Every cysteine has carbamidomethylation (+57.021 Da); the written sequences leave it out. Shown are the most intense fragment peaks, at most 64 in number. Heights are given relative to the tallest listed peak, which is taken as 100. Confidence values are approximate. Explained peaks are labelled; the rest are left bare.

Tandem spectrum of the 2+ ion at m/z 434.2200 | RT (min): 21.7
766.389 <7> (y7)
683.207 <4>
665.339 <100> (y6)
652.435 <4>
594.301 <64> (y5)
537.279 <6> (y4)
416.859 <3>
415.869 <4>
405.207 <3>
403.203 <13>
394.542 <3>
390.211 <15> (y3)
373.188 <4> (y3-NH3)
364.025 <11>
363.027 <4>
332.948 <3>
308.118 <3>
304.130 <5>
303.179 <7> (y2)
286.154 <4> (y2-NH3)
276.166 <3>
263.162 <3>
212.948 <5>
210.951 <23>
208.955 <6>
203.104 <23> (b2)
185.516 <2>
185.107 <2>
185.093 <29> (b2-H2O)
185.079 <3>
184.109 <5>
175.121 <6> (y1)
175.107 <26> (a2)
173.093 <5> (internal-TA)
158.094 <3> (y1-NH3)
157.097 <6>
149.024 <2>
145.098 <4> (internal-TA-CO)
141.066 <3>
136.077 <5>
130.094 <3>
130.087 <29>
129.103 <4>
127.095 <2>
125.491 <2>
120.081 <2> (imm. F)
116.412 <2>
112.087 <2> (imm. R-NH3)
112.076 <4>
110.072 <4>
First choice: TTAGFSQR
Probability: 0.99
Modified residues: none; Elemental formula: C36H58N12O13; Error: +0.9 ppm; Bonds covered: 7 of 7; From protein: C-Jun-amino-terminal kinase-interacting protein 3 (MAPK8IP3, Q9UPT6); Measured neutral mass: 866.425 Da

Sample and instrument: The origin of the sample is Homo sapiens. The experiment used HCD for fragmentation.